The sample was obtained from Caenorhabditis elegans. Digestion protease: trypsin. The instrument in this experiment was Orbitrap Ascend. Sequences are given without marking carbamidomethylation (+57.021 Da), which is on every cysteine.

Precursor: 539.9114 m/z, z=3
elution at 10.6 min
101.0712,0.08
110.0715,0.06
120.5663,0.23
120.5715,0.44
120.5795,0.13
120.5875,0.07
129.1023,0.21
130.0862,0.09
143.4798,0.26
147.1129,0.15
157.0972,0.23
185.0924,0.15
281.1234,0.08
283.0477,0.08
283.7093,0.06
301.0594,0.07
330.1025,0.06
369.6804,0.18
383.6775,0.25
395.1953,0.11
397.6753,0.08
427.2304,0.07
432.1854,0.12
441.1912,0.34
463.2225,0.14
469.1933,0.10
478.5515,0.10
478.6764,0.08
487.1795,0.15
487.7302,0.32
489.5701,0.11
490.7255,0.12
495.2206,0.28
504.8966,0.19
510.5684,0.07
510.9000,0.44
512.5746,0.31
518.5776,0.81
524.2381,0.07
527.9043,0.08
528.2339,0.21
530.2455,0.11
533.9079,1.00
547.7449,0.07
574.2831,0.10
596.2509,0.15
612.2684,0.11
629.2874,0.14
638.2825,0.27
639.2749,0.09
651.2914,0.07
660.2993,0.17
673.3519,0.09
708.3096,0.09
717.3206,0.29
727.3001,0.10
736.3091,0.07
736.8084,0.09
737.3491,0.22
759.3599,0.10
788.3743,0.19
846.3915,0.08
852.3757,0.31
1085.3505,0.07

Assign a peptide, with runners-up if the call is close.
1. SPNKSN[+0.9840]HDVNETM[+15.9949]K [0.98]

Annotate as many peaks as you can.
imm. H (110.0715), y1-H2O (129.1023), y1-NH3 (130.0862), y1 (147.1129), a2 (157.0972), b2 (185.0924), b3-H2O (281.1234), b7++ (383.6775), y3 (395.1953), b4 (427.2304), b8-H2O++ (432.1854), b8++ (441.1912), y8-CH4SO++ (463.2225), y12+++ (478.5515), b9++ (490.7255), y8++ (495.2206), y13+++ (510.9000), precursor-CH4SO+++ (518.5776), y4 (524.2381), precursor-H2O+++ (533.9079), b10++ (547.7449), y5-CH4SO (574.2831), y10++ (596.2509), b11++ (612.2684), b6 (629.2874), y5 (638.2825), y11-H2O++ (651.2914), y11++ (660.2993), y6-CH4SO (673.3519), y12-H2O++ (708.3096), y12++ (717.3206), b13-H2O++ (727.3001), b13++ (736.3091), b13++ isotope (736.8084), y6 (737.3491), y7-CH4SO (788.3743), y7 (852.3757)